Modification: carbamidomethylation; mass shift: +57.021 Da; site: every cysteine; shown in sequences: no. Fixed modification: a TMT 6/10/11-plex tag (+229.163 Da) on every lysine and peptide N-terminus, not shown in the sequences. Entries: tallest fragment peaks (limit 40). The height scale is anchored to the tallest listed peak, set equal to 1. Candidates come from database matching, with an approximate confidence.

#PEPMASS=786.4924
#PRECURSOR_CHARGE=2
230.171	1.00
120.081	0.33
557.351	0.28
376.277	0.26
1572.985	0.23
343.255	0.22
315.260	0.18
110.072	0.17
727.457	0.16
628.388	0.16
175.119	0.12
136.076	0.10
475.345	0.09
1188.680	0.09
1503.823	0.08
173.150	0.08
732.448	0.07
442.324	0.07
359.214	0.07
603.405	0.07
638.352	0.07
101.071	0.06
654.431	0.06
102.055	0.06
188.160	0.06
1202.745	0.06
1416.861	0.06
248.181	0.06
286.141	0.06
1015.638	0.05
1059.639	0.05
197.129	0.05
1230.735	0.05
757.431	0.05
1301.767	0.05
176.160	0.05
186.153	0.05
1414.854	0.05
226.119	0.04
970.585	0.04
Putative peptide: IVDAVIEQVK
Assignment confidence: 0.99
Chemical formula: C66[13C]8H128N14[15N]2O20 | Monoisotopic mass: 1570.9700 Da | Explained intensity: 57% | Backbone bonds with an ion: 9 of 9 | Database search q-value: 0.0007 | Protein: A-kinase anchor protein 13 (AKAP13, Q12802) | Species: Homo sapiens | Observed mass: 1570.970 Da | Stretches of unproven order: none
Peak labels: 230.171 cleaved tag, 557.351 b3, 376.277 y1, 343.255 b1, 315.260 a1, 727.457 b5, 628.388 b4, 475.345 y2, 732.448 y4, 442.324 b2, 603.405 y3, 101.071 immonium Q, 102.055 immonium E, 286.141 int(VDA), 1015.638 y7

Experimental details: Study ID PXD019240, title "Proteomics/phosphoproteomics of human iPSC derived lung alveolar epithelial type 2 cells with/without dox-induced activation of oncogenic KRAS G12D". Organism(s): Homo sapiens. Recorded for this sample: strain: iPSC line with NKX2-1 GFP and SFTPC tdTomato reporters; material: iPSC-derived alveolar epithelial type 2 cells; genotype: doxycycline-inducible KRAS G12D in AAVS1; extract: whole proteome; tmt mix: doxycycline vs vehicle. Enzyme: trypsin. Instrument = Q Exactive HF-X. Fragment m/z values are singly charged equivalents where a charge could be assigned, and as recorded otherwise.